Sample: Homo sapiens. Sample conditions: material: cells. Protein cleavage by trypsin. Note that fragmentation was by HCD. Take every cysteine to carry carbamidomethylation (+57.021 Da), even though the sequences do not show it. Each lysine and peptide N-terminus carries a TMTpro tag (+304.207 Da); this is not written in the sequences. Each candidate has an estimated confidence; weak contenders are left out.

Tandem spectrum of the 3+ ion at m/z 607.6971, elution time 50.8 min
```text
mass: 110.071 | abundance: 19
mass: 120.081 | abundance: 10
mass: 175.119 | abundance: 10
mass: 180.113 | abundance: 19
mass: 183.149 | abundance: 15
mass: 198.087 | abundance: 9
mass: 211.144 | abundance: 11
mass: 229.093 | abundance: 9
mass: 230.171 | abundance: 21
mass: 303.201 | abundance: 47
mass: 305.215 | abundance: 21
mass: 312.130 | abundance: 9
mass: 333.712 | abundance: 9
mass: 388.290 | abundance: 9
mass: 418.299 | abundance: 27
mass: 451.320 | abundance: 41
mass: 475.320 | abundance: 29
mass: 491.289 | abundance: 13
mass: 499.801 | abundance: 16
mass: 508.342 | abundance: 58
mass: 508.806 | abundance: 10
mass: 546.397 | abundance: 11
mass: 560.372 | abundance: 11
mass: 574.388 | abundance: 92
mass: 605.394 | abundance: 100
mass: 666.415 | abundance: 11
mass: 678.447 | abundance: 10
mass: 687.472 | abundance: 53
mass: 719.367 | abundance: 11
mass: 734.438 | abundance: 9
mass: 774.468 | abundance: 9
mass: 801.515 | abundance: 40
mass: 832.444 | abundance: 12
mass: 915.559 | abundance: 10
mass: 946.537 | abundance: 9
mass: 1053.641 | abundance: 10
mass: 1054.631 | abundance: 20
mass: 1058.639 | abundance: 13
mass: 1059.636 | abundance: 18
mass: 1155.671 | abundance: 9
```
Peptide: LGVLNNTAEPGK
Confidence: 99%
Modifications: only the fixed ones
Molecular formula: C68[13C]14H139N17[15N]4O24
Theoretical neutral mass: 1820.0653 Da
Bonds covered: 10 of 11
From protein: 1-phosphatidylinositol 4,5-bisphosphate phosphodiesterase epsilon-1 (PLCE1, Q9P212)
Observed mass: 1820.069 Da
Peak labels:
229.09 → internal NN
303.20 → y3^2
305.22 → tag ion
418.30 → b1
451.32 → y1
475.32 → b2
508.34 → y2
546.40 → a3
574.39 → b3
605.39 → y3
687.47 → b4
734.44 → y4
801.52 → b5
915.56 → b6